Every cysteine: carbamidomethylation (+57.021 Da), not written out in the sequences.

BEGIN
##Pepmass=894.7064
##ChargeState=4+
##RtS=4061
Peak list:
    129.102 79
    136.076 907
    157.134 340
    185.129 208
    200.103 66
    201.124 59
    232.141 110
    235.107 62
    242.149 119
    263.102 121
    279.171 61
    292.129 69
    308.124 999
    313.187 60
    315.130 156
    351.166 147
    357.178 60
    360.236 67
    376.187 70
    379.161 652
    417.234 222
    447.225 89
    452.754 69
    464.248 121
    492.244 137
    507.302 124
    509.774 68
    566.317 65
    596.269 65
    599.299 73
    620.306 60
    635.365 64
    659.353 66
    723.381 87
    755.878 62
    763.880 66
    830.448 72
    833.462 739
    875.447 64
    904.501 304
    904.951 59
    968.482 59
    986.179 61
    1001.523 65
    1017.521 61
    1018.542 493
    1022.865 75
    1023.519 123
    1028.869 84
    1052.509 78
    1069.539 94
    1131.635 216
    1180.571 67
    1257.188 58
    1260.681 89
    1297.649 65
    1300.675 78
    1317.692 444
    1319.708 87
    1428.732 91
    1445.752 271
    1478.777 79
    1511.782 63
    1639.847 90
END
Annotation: y2+ +GR 232.141, y3+ +K 360.236, y4+ +F 507.302, y5+ +Q 635.365, y7+ +PT 833.462, y7++ 417.234, y8+ +A 904.501, y8++ 452.754, y9+ +N 1018.542, y9++ 509.774, y10+ +L 1131.635, y10++ 566.317, y11+ +E 1260.681, y12+ +G 1317.692, y12++ 659.353, y13+ +Q 1445.752, y13++ 723.381, y15++ +TI 830.448, y26++ 1478.777, y26+++ 986.179, y27+++ +Q 1028.869, b3+ +SGY 308.124, b4+ +A 379.161, b5+ +I 492.244, b6+ +Q 620.306, y9-NH3+ 1001.523, y12-NH3+ 1300.675, y13-NH3+ 1428.732, a4+ 351.166, a5+ 464.248, int(AI-CO) 157.134, int(AI) 185.129, int(QA) 200.103, int(YA) 235.107, int(IQ) 242.149, int(GYA) 292.129, int(AIQ) 313.187, int(QAD) 315.130, int(QLD) 357.178, immonium Y 136.076
Putative IDs:
- SGYAIQADEEQLRVQLDTIQGELNAPTQFKGR (prob. 99%)
Formula: C154H247N45O53
Theoretical neutral mass: 3574.8016 Da
Mass error: -1.4 ppm
Intensity explained: 82%
Backbone bonds with an ion: 16 of 31
From protein: Nucleoporin p54 (NUP54, Q7Z3B4)
Protein's organism: Homo sapiens
Measured neutral mass: 3574.796 Da
Order taken from the database: S1-Y3, A7-D17, T18-I19, P26-T27, G31-R32

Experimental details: This sample is of Homo sapiens origin. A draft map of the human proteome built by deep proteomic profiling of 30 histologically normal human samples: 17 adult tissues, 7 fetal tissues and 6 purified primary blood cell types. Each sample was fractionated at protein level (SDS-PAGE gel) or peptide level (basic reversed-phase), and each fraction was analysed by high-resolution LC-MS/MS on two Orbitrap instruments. Sample details: clinical group: histologically normal; time: fetal; material: ovary; extract: basic reversed-phase peptide fractionation; method: basic reversed-phase fractionation, LTQ Orbitrap Elite; fraction: 21. The protease used was trypsin. MS2 fragmentation method: HCD.